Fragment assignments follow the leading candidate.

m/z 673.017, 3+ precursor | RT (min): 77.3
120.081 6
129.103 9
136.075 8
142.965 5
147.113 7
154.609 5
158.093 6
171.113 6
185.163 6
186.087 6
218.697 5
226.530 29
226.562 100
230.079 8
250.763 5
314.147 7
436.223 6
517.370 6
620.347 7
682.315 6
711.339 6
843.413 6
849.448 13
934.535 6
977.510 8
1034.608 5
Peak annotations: 147.113 [y1 +K], 436.223 [y4 +ASM], 620.347 [y6 +AL], 849.448 [y8 +TQ], 977.510 [y9 +Q], 186.087 [b2 +NA], 314.147 [b3 +Q], 129.103 [y1-H2O], 682.315 [b7-H2O], 158.093 [a2]
Best match: NAQVDATVAAVQTQALASMK, probability 90%
Modified residues: none; Calculated mass: 2016.0310 Da; Observed mass: 2016.029 Da

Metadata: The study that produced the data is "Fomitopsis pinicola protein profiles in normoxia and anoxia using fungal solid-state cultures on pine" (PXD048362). The sample derives from Fomitopsis pinicola. Peptides were generated by digestion with trypsin. Note that the instrument was Orbitrap Exploris 480.